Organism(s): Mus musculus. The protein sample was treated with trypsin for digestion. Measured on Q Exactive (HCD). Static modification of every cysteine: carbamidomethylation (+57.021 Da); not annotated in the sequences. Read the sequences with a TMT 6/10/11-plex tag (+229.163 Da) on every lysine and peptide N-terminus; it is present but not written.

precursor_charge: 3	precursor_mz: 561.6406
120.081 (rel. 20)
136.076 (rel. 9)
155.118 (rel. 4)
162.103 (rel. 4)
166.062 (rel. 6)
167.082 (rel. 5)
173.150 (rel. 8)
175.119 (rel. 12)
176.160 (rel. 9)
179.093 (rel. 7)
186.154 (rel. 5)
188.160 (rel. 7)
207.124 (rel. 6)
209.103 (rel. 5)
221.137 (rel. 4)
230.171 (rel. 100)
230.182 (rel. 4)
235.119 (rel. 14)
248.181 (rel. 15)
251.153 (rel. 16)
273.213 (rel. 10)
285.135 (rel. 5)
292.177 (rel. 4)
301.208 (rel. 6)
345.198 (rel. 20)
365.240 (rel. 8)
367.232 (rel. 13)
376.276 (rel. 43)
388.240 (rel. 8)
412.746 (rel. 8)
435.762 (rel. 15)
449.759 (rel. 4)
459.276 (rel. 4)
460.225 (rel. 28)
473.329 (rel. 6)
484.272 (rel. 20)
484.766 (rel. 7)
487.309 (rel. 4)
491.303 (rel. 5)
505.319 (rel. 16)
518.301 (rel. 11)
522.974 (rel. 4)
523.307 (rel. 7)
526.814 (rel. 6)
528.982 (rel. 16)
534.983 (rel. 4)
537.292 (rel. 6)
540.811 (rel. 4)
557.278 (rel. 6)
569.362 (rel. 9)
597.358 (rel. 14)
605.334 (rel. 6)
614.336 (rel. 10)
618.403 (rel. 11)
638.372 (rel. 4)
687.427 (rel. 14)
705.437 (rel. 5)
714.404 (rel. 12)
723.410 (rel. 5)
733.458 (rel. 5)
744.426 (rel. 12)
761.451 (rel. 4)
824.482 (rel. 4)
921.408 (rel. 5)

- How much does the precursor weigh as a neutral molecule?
  The m/z less the proton mass (1.00728), all multiplied by 3, is 1681.900 Da.

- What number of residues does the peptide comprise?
  It has 9 residues.

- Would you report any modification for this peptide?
  Yes, it is modified: phosphorylation on S6.

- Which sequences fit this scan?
  DRLFHS[Phospho]LEK
Probability: 0.99

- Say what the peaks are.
  120.081 imm. F
230.171 intact tag
251.153 b2²⁺
345.198 b1
376.276 y1
412.746 y5-H3PO4²⁺
449.759 b5²⁺
484.272 b2-NH3
487.309 y2-H2O
505.319 y2
528.982 precursor-H3PO4³⁺
540.811 b7-H3PO4²⁺
597.358 b3-NH3
605.334 b8-H3PO4²⁺
618.403 y3
687.427 y4-H3PO4
733.458 a4
744.426 b4-NH3
761.451 b4
824.482 y5-H3PO4